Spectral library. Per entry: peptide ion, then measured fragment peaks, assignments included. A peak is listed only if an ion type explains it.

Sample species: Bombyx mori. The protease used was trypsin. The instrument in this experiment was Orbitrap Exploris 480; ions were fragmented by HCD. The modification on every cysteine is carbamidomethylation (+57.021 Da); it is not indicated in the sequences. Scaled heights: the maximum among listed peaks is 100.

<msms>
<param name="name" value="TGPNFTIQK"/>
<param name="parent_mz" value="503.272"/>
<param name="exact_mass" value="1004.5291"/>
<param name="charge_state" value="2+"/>
<data>
<pt mz="120.081" intensity="100" assignment="imm F"/>
<pt mz="750.416" intensity="62" assignment="y6"/>
<pt mz="424.238" intensity="58" assignment="y7++"/>
<pt mz="147.113" intensity="53" assignment="y1"/>
<pt mz="129.103" intensity="44" assignment="y1-H2O"/>
<pt mz="636.373" intensity="41" assignment="y5"/>
<pt mz="212.104" intensity="39" assignment="int. PN"/>
<pt mz="258.145" intensity="36" assignment="y2-NH3"/>
<pt mz="131.082" intensity="34" assignment="a2"/>
<pt mz="275.172" intensity="33" assignment="y2"/>
<pt mz="130.087" intensity="30" assignment="y1-NH3"/>
<pt mz="489.308" intensity="29" assignment="y4"/>
<pt mz="159.077" intensity="29" assignment="b2"/>
<pt mz="127.087" intensity="26" assignment="int. GP-CO"/>
<pt mz="847.468" intensity="22" assignment="y7"/>
<pt mz="388.255" intensity="21" assignment="y3"/>
<pt mz="415.724" intensity="19" assignment="y7-NH3++"/>
<pt mz="257.161" intensity="19" assignment="y2-H2O"/>
<pt mz="359.172" intensity="13" assignment="int. PNF"/>
<pt mz="460.219" intensity="12" assignment="int. PNFT"/>
<pt mz="904.496" intensity="12" assignment="y8"/>
<pt mz="155.082" intensity="11" assignment="int. GP"/>
<pt mz="184.108" intensity="9" assignment="int. PN-CO"/>
<pt mz="444.236" intensity="9" assignment="y8-NH3++"/>
<pt mz="269.125" intensity="8" assignment="int. GPN"/>
<pt mz="452.748" intensity="7" assignment="y8++"/>
<pt mz="262.120" intensity="7" assignment="int. NF"/>
<pt mz="345.157" intensity="7" assignment="int. NFT-H2O"/>
<pt mz="215.140" intensity="7" assignment="int. TI"/>
<pt mz="242.150" intensity="6" assignment="int. IQ"/>
<pt mz="600.282" intensity="5" assignment="b6-H2O"/>
<pt mz="517.242" intensity="5" assignment="b5"/>
<pt mz="249.125" intensity="5" assignment="int. FT"/>
<pt mz="500.215" intensity="5" assignment="b5-NH3"/>
<pt mz="187.146" intensity="5" assignment="int. TI-CO"/>
<pt mz="701.365" intensity="4" assignment="int. PNFTIQ"/>
<pt mz="363.170" intensity="4" assignment="int. NFT"/>
<pt mz="573.307" intensity="4" assignment="int. PNFTI"/>
<pt mz="830.445" intensity="4" assignment="y7-NH3"/>
<pt mz="238.119" intensity="4" assignment="b3-H2O"/>
<pt mz="499.236" intensity="4" assignment="b5-H2O"/>
<pt mz="231.113" intensity="3" assignment="int. FT-H2O"/>
</data>
</msms>
Posterior probability: 0.99

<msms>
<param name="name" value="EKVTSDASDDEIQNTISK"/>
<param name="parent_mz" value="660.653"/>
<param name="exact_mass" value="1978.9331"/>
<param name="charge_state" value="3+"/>
<data>
<pt mz="642.309" intensity="100" assignment="b6-H2O"/>
<pt mz="690.381" intensity="69" assignment="y6"/>
<pt mz="234.146" intensity="46" assignment="y2"/>
<pt mz="803.466" intensity="37" assignment="y7"/>
<pt mz="673.355" intensity="34" assignment="y6-NH3"/>
<pt mz="562.321" intensity="33" assignment="y5"/>
<pt mz="1177.484" intensity="26" assignment="b11"/>
<pt mz="258.145" intensity="24" assignment="b2"/>
<pt mz="1048.454" intensity="21" assignment="b10"/>
<pt mz="240.134" intensity="19" assignment="b2-H2O"/>
<pt mz="917.445" intensity="17" assignment="y17-NH3++"/>
<pt mz="448.278" intensity="16" assignment="y4"/>
<pt mz="672.374" intensity="13" assignment="y6-H2O"/>
<pt mz="347.229" intensity="12" assignment="y3"/>
<pt mz="357.220" intensity="11" assignment="b3"/>
<pt mz="731.357" intensity="10" assignment="b7"/>
<pt mz="1159.483" intensity="10" assignment="b11-H2O"/>
<pt mz="932.522" intensity="9" assignment="y8"/>
<pt mz="545.292" intensity="9" assignment="b5"/>
<pt mz="1047.541" intensity="8" assignment="y9"/>
<pt mz="713.349" intensity="8" assignment="b7-H2O"/>
<pt mz="344.158" intensity="8" assignment="int. QNT"/>
<pt mz="933.419" intensity="8" assignment="b9"/>
<pt mz="318.094" intensity="7" assignment="int. SDD"/>
</data>
</msms>
Posterior probability: 0.99

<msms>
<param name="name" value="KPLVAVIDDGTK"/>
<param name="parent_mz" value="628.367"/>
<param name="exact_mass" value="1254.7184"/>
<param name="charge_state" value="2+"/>
<data>
<pt mz="818.425" intensity="100" assignment="y8"/>
<pt mz="917.496" intensity="98" assignment="y9"/>
<pt mz="147.113" intensity="96" assignment="y1"/>
<pt mz="1127.635" intensity="89" assignment="y11"/>
<pt mz="1030.582" intensity="54" assignment="y10"/>
<pt mz="420.212" intensity="46" assignment="y4"/>
<pt mz="305.182" intensity="46" assignment="y3"/>
<pt mz="747.391" intensity="46" assignment="y7"/>
<pt mz="648.321" intensity="42" assignment="y6"/>
<pt mz="321.229" intensity="39" assignment="b3-H2O"/>
<pt mz="619.367" intensity="35" assignment="prec-H2O++"/>
<pt mz="226.155" intensity="33" assignment="b2"/>
<pt mz="310.214" intensity="29" assignment="int. PLV"/>
<pt mz="619.858" intensity="29" assignment="prec-NH3++"/>
<pt mz="438.309" intensity="27" assignment="b4"/>
<pt mz="535.238" intensity="26" assignment="y5"/>
<pt mz="381.250" intensity="24" assignment="int. PLVA"/>
<pt mz="480.322" intensity="20" assignment="int. PLVAV"/>
<pt mz="339.242" intensity="19" assignment="b3"/>
<pt mz="401.204" intensity="16" assignment="y8-NH3++"/>
<pt mz="608.416" intensity="16" assignment="b6"/>
<pt mz="509.347" intensity="15" assignment="b5"/>
<pt mz="1109.615" intensity="14" assignment="b11"/>
<pt mz="270.183" intensity="13" assignment="int. VAV"/>
<pt mz="209.130" intensity="12" assignment="b2-NH3"/>
<pt mz="836.532" intensity="11" assignment="b8"/>
<pt mz="951.553" intensity="11" assignment="b9"/>
</data>
</msms>
Posterior probability: 0.99

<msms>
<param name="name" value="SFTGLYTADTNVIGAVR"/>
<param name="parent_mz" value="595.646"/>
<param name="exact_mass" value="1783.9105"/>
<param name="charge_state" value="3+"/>
<data>
<pt mz="515.332" intensity="100" assignment="y5"/>
<pt mz="402.247" intensity="91" assignment="y4"/>
<pt mz="175.119" intensity="65" assignment="y1"/>
<pt mz="207.114" intensity="56" assignment="a2"/>
<pt mz="235.109" intensity="23" assignment="b2"/>
<pt mz="998.513" intensity="21" assignment="y10-NH3"/>
<pt mz="614.402" intensity="20" assignment="y6"/>
<pt mz="944.512" intensity="12" assignment="y9"/>
<pt mz="728.439" intensity="12" assignment="y7"/>
<pt mz="506.260" intensity="12" assignment="b5"/>
<pt mz="829.495" intensity="10" assignment="y8"/>
<pt mz="1015.561" intensity="10" assignment="y10"/>
<pt mz="651.315" intensity="9" assignment="b6-H2O"/>
<pt mz="488.257" intensity="9" assignment="b5-H2O"/>
<pt mz="375.165" intensity="8" assignment="b4-H2O"/>
<pt mz="345.227" intensity="8" assignment="y3"/>
<pt mz="927.495" intensity="7" assignment="y9-NH3"/>
</data>
</msms>
Posterior probability: 0.99

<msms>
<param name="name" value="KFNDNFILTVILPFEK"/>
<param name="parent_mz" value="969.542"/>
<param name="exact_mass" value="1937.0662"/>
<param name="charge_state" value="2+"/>
<data>
<pt mz="520.278" intensity="100" assignment="y4"/>
<pt mz="633.365" intensity="21" assignment="y5"/>
<pt mz="1192.632" intensity="19" assignment="b10"/>
<pt mz="1059.657" intensity="17" assignment="y9"/>
<pt mz="588.309" intensity="17" assignment="b10-NH3++"/>
<pt mz="276.155" intensity="15" assignment="y2"/>
<pt mz="374.171" intensity="14" assignment="int. PFE"/>
<pt mz="1418.813" intensity="13" assignment="b12"/>
<pt mz="258.145" intensity="12" assignment="y2-H2O"/>
<pt mz="245.129" intensity="12" assignment="int. PF"/>
<pt mz="879.442" intensity="11" assignment="b7"/>
<pt mz="746.450" intensity="10" assignment="y6"/>
<pt mz="1172.738" intensity="10" assignment="y10"/>
<pt mz="505.244" intensity="9" assignment="b4"/>
<pt mz="992.525" intensity="8" assignment="b8"/>
<pt mz="946.573" intensity="8" assignment="y8"/>
<pt mz="1075.560" intensity="8" assignment="b9-H2O"/>
<pt mz="1174.625" intensity="7" assignment="b10-H2O"/>
<pt mz="217.133" intensity="7" assignment="int. PF-CO"/>
<pt mz="587.820" intensity="7" assignment="b10-H2O++"/>
<pt mz="1093.567" intensity="7" assignment="b9"/>
<pt mz="766.352" intensity="7" assignment="b6"/>
<pt mz="423.233" intensity="7" assignment="y3"/>
<pt mz="749.334" intensity="6" assignment="b6-NH3"/>
<pt mz="538.280" intensity="6" assignment="b9-H2O++"/>
<pt mz="851.445" intensity="6" assignment="a7"/>
<pt mz="1662.912" intensity="6" assignment="b14"/>
<pt mz="602.259" intensity="6" assignment="b5-NH3"/>
<pt mz="547.287" intensity="5" assignment="b9++"/>
<pt mz="502.267" intensity="5" assignment="y4-H2O"/>
<pt mz="961.037" intensity="5" assignment="prec-NH3++"/>
<pt mz="862.406" intensity="4" assignment="b7-NH3"/>
<pt mz="491.190" intensity="4" assignment="int. FNDN"/>
<pt mz="845.517" intensity="4" assignment="y7"/>
<pt mz="1433.849" intensity="4" assignment="y12"/>
<pt mz="1288.701" intensity="4" assignment="b11-NH3"/>
<pt mz="1319.804" intensity="4" assignment="y11"/>
</data>
</msms>
Posterior probability: 0.99